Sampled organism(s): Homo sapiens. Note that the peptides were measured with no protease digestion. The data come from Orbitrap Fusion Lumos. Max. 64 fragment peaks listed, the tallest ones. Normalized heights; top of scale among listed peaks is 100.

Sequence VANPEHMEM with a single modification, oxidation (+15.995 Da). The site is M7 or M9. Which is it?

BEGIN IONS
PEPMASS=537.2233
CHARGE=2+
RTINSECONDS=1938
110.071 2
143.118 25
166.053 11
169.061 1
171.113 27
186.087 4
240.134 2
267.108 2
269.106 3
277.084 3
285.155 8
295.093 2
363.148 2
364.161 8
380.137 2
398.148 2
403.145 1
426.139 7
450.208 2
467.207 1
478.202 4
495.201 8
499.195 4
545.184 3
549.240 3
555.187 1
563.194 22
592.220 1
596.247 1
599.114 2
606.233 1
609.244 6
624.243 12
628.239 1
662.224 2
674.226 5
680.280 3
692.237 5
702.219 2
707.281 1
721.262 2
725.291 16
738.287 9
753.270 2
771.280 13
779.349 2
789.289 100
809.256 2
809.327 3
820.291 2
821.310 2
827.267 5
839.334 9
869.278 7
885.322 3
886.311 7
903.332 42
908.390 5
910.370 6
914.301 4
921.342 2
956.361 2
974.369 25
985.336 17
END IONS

M9 fits y_1 at 166.053, b_7 at 779.349 and b_8 at 908.390; the alternative, M7, fails to. Position of the modification: M9. Written out: VANPEHMEM[Oxidation].

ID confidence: secure
Interpreted peaks: 110.071: imm H, 143.118: a_2, 166.053: y_1, 171.113: b_2, 186.087: internal AN, 267.108: internal EH, 269.106: internal HM, 277.084: y_2-H2O, 285.155: b_3, 295.093: y_2, 364.161: internal PEH, 380.137: internal EHM-H2O, 398.148: internal EHM, 426.139: y_3, 478.202: internal NPEH, 495.201: internal PEHM, 499.195: y_4-CH4SO, 545.184: y_4-H2O, 563.194: y_4, 624.243: internal PEHME, 628.239: y_5-CH4SO, 674.226: y_5-H2O, 692.237: y_5, 725.291: y_6-CH4SO, 771.280: y_6-H2O, 779.349: b_7, 789.289: y_6, 839.334: y_7-CH4SO, 885.322: y_7-H2O, 886.311: y_7-NH3, 903.332: y_7, 908.390: b_8, 910.370: y_8-CH4SO, 956.361: y_8-H2O, 974.369: y_8